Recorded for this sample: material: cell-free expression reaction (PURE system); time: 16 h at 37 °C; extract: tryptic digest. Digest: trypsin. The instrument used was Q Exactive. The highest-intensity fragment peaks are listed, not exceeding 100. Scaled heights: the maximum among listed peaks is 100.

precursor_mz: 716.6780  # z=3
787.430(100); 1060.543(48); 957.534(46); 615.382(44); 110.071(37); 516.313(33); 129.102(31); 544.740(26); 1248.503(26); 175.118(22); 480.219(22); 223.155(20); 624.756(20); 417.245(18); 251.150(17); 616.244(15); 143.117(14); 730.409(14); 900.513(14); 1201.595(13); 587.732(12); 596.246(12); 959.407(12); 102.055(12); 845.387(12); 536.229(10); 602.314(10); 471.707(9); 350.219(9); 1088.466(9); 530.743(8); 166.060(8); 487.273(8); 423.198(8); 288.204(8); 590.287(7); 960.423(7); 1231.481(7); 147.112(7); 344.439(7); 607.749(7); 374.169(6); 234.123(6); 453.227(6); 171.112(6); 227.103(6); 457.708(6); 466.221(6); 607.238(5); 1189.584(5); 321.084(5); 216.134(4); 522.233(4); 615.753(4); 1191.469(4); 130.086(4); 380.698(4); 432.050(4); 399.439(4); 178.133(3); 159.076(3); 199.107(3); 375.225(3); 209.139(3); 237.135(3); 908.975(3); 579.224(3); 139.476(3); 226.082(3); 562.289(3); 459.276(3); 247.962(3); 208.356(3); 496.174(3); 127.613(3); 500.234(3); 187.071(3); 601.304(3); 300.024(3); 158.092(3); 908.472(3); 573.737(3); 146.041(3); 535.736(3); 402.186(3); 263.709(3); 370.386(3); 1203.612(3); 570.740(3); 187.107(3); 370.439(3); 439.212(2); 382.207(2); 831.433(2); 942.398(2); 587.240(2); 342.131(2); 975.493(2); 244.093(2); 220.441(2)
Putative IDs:
1. LHVHDENNECGIGDVVEIR - 99%
Modifications: none | Formula: C89H142N28O32S | Mass error: +2.6 ppm | Backbone bonds with an ion: 15 of 18 | From protein: Small ribosomal subunit protein uS17 (rpsQ, P0AG65) | Residues: 44-62 | Measured neutral mass: 2147.012 Da | Residues the ladder does not order: L1-H2, D5-N7
Annotation: 102.055 is immonium E; 110.071 is immonium H; 143.117 is internal GI-CO; 158.092 is y1-NH3; 171.112 is internal GI; 175.118 is y1; 209.139 is internal HV-CO; 223.155 is a2; 226.082 is internal EN-H2O; 237.135 is internal HV; 244.093 is internal EN; 251.150 is b2; 288.204 is y2; 350.219 is b3; 417.245 is y3; 423.198 is b7^2+; 471.707 is b8-NH3^2+; 480.219 is b8^2+; 487.273 is b4; 496.174 is internal HDEN; 516.313 is y4; 535.736 is b9-H2O^2+; 536.229 is b9-NH3^2+; 544.740 is b9^2+; 587.240 is b10-H2O^2+; 587.732 is b10-NH3^2+; 596.246 is b10^2+; 615.382 is y5; 615.753 is b11-H2O^2+; 616.244 is b11-NH3^2+; 624.756 is b11^2+; 730.409 is y6; 787.430 is y7; 845.387 is b7; 900.513 is y8; 942.398 is b8-NH3; 957.534 is y9; 1060.543 is y10; 1088.466 is b9; 1189.584 is y11; 1231.481 is b11-NH3; 1248.503 is b11